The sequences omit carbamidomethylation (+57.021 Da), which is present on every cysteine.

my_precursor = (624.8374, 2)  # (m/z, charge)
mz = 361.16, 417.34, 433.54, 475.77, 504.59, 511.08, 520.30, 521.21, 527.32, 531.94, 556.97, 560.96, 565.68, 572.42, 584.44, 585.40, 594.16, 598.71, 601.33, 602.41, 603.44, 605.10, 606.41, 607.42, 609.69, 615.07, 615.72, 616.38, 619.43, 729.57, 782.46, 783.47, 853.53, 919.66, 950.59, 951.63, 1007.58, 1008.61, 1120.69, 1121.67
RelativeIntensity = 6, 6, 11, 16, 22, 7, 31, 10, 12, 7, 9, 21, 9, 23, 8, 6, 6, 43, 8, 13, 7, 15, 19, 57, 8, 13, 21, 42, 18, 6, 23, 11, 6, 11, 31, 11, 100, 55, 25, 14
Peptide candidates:
#1 KIGPAYVSGGGSR | 0.99
PTMs: none
Molecular formula: C54H89N17O17
Monoisotopic mass: 1247.6622 Da
Error: -1.6 ppm
Intensity explained: 55%
Cleavages seen: 7 of 12
Protein: Proto-oncogene tyrosine-protein kinase receptor Ret (Ret, P35546)
Explained peaks: 520.30 y(6) | 619.43 y(7) | 782.46 y(8) | 853.53 y(9) | 950.59 y(10) | 475.77 y(10)^2 | 1007.58 y(11) | 504.59 y(11)^2 | 1120.69 y(12) | 560.96 y(12)^2 | 729.57 b(7) | 601.33 y(7)-H2O | 602.41 y(7)-NH3 | 521.21 y(6) iso1 | 783.47 y(8) iso1 | 951.63 y(10) iso1 | 1008.61 y(11) iso1 | 1121.67 y(12) iso1

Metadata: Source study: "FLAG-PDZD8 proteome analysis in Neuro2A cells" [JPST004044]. The sample material stems from Mus musculus. Sample details: strain: Neuro2A; material: cells; extract: FLAG immunoprecipitate. The proteins had been digested by trypsin. The data come from LTQ Orbitrap. Fragment m/z values are accurate only to about 0.5.